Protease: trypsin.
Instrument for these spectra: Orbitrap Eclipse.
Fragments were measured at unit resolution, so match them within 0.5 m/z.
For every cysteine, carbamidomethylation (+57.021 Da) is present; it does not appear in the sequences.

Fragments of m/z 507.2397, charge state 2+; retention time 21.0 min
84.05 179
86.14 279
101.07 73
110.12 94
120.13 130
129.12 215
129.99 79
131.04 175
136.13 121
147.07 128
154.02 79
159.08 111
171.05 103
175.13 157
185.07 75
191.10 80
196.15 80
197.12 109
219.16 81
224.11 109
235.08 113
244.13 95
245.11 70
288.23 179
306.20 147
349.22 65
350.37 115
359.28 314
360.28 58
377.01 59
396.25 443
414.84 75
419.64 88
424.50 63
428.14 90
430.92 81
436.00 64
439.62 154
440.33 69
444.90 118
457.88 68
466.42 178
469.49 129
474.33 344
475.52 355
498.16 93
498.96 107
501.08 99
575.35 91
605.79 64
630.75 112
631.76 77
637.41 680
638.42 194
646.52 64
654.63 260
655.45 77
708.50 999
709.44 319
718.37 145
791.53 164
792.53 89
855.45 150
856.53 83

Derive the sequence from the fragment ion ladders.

The precursor, m/z 507.2397 with charge state 2+, has neutral mass 1012.465 Da.

y ladder (C-terminus first), start = water + proton (19.018):
y1 175.13: +156.11 = R
y2 288.23: +113.10 = L/I
y3 359.28: +71.05 = A
y4 474.33: +115.05 = D
y5 637.41: +163.08 = Y
y6 708.50: +71.09 = A
y7 855.45: +146.95 = perhaps F, or M(+15.99)
What is left from the last y ion to MH+: 158.02 = a gap that may be A + S, or G + T (this step gives no order)

b series, reading in from the N-terminus, initial value a proton (1.007):
b2 159.08: +158.07 = a gap that may be A + S, or G + T (this step gives no order)
b3 306.20: +147.12 = perhaps F, or M(+15.99)

Partial sequence: [158.07 Da][147.12 Da]AYDALR. L = Leu or Ile.

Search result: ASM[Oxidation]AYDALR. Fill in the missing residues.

The gap of 158.07 is AS, calculated 158.069.
The gap of 147.12 is M[Oxidation], calculated 147.035.
Its calculated mass is 1012.465 Da, and the precursor gives 1012.465.

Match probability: 99%
What each peak is:
708.50,y6
637.41,y5
474.33,y4
709.44,y6 isotope
359.28,y3
86.14,imm L/I
638.42,y5 isotope
288.23,y2
131.04,a2
175.13,y1
855.45,y7
306.20,b3
136.13,imm Y
159.08,b2
498.16,prec-H2O 2+
856.53,y7 isotope
349.22,a4
360.28,y3 isotope